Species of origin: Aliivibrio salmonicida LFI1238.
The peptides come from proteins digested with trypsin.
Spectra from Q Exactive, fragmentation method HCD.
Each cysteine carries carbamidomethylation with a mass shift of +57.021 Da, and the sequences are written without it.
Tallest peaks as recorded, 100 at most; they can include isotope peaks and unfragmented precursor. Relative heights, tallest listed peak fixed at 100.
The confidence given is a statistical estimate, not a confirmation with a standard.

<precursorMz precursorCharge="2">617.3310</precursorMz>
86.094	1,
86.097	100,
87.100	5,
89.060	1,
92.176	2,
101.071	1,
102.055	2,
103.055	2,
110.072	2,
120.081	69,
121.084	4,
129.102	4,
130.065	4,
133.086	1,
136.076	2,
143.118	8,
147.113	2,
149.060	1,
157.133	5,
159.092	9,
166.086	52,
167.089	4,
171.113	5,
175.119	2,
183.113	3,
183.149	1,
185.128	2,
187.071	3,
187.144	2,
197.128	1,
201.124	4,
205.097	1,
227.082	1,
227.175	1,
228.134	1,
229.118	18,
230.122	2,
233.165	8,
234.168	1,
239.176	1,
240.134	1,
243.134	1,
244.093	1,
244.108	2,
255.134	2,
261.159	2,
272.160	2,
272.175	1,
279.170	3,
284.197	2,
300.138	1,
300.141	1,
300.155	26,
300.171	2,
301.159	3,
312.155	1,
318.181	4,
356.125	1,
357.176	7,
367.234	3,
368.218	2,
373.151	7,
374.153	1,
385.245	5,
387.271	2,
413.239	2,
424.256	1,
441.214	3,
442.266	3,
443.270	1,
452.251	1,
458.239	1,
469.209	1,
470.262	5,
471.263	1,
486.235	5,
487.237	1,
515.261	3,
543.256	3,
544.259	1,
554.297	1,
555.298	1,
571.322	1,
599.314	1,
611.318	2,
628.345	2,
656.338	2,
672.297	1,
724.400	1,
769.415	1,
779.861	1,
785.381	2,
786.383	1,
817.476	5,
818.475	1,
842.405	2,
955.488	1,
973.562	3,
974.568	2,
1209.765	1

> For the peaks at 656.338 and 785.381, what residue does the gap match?
The residue mass of glutamate (E) is 129.043, which matches the gap of 129.043.

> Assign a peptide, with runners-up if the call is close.
IDAIWGELGIF [fairly confident, 95%]

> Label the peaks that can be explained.
86.097 immonium L/I, 87.100 immonium L/I 13C, 102.055 immonium E, 120.081 immonium F, 121.084 immonium F 13C, 143.118 int LG-CO, 157.133 int AI-CO, 159.092 immonium W, 166.086 y1, 167.089 y1 13C, 171.113 int LG, 185.128 int AI, 187.071 int DA, 201.124 a2, 229.118 b2, 230.122 b2 13C, 243.134 int EL, 244.108 int WG, 261.159 y2-H2O, 272.160 a3, 272.175 int IW-CO, 279.170 y2, 284.197 int LGI, 300.155 b3, 300.171 int IW, 301.159 b3 13C, 318.181 y3-H2O, 357.176 int GELG, 373.151 int WGE, 374.153 int WGE 13C, 385.245 a4, 413.239 b4, 486.235 int DAIW, 487.237 int DAIW 13C, 571.322 a5, 599.314 b5, 628.345 a6, 656.338 b6, 785.381 b7, 786.383 b7 13C, 955.488 b9

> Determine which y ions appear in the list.
y1 and y2.

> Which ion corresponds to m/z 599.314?
For m/z 599.314, the assignment is b5: the first 5 residues (IDAIW), charge 1+.

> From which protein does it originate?
3-octaprenyl-4-hydroxybenzoate carboxy-lyase (ubiD, B6EPA8), residues 603 to 613.

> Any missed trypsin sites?
None.